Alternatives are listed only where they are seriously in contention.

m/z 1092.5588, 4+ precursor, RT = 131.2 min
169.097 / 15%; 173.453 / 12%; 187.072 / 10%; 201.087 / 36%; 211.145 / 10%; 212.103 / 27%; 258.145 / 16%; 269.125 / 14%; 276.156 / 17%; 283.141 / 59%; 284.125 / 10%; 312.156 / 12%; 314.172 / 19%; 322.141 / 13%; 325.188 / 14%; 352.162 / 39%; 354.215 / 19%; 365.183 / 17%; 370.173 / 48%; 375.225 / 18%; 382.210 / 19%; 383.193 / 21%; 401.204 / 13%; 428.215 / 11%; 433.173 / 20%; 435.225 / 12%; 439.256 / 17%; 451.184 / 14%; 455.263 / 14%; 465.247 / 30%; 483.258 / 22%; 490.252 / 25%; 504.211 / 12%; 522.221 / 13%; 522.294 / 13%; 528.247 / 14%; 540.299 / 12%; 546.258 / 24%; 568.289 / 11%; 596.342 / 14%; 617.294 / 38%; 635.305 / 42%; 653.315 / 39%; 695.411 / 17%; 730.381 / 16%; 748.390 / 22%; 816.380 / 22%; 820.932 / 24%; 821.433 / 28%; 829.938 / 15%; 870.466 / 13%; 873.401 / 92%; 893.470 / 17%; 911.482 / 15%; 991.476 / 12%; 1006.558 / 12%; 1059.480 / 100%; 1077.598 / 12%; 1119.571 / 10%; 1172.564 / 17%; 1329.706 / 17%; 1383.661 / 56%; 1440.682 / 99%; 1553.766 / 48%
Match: EAISYAIDQKPIIDTVFLGAGEPANSIIGPNIWGYYDVEK
Confidence in the match: 99%
Lower-ranked matches: none close
PTMs: none
Chemical formula: C202H304N46O62
Share of listed intensity explained: 81%
Cleavages seen: 20 of 39
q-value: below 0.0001
Protein match: ABC transporter, substrate-binding protein, family 5 (oppA3, D5RBV3)
Protein's organism: Fusobacterium nucleatum
Annotated peaks: 169.097 int(PA), 187.072 int(GE), 201.087 b2, 211.145 int(PI), 212.103 int(PN), 258.145 y2-H2O, 269.125 int(GPN), 276.156 y2, 283.141 int(PAN), 284.125 int(GEP), 314.172 b3, 322.141 int(SYA), 325.188 int(PNI), 354.215 int(QKP), 370.173 int(PANS), 375.225 y3, 382.210 int(IGPN), 383.193 b4-H2O, 401.204 b4, 428.215 int(AIDQ), 435.225 int(AISY), 439.256 int(PIID), 483.258 int(PANSI), 490.252 y4, 546.258 b5-H2O, 568.289 int(PNIWG), 596.342 int(PANSII), 617.294 b6-H2O, 635.305 b6, 653.315 y5, 730.381 b7-H2O, 748.390 b7, 816.380 y6, 820.932 b15-H2O^2, 821.433 b15-H2O^2 13C, 829.938 b15^2, 870.466 b16-H2O^2, 873.401 y7, 991.476 b9, 1059.480 y8, 1119.571 b10, 1172.564 y9, 1329.706 b12, 1383.661 y11, 1440.682 y12, 1553.766 y13

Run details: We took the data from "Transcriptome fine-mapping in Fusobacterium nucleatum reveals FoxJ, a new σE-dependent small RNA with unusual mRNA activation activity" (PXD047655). The sample derives from Fusobacterium nucleatum subsp. nucleatum ATCC 23726. Recorded for this sample: strain: ATCC 23726; material: cells; genome: NZ_CP028109.1. Proteins were digested with trypsin. Acquisition details: instrument Orbitrap Fusion, fragmentation HCD.